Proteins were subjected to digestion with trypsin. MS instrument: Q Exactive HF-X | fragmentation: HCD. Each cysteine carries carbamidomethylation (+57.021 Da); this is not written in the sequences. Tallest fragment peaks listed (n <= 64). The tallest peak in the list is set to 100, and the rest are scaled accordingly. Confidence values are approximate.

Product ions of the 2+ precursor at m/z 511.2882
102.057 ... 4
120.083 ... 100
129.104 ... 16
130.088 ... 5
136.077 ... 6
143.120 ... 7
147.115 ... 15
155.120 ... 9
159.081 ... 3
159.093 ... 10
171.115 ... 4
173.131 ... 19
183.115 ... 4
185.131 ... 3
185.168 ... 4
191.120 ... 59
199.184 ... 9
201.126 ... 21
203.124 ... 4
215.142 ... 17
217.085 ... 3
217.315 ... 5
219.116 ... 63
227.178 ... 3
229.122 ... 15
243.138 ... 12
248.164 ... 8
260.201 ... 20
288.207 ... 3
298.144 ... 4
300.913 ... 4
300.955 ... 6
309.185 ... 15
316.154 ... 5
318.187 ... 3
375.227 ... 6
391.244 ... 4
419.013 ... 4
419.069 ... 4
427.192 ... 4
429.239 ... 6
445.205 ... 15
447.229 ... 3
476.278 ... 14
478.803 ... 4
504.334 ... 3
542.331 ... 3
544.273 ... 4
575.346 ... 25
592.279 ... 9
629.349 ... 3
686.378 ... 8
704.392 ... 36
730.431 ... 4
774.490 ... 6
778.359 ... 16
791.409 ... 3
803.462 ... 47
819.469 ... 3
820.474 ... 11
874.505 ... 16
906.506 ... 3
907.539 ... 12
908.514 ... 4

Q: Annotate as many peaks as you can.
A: 102.057 -> immonium E, 120.083 -> immonium F, 129.104 -> y1-H2O, 130.088 -> y1-NH3, 143.120 -> AV-CO internal, 147.115 -> y1, 171.115 -> AV internal, 173.131 -> VT-CO internal, 183.115 -> VT-H2O internal, 191.120 -> a2, 201.126 -> VT internal, 217.085 -> TD internal, 219.116 -> b2, 229.122 -> VE internal, 260.201 -> y2, 298.144 -> VTD-H2O internal, 316.154 -> VTD internal, 318.187 -> b3, 375.227 -> y3, 429.239 -> y8-NH3(2+), 447.229 -> b4, 476.278 -> y4, 575.346 -> y5, 686.378 -> y6-H2O, 704.392 -> y6, 803.462 -> y7, 874.505 -> y8

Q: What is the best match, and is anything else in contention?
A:
1. FAVEVTDLK (99%)

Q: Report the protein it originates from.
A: Uncharacterized protein (RAK27_06200, A0AAW9K7H6, Carnobacterium maltaromaticum), residues 132 to 140.

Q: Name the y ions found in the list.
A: y1, y2, y3, y4, y5, y6, y7 and y8.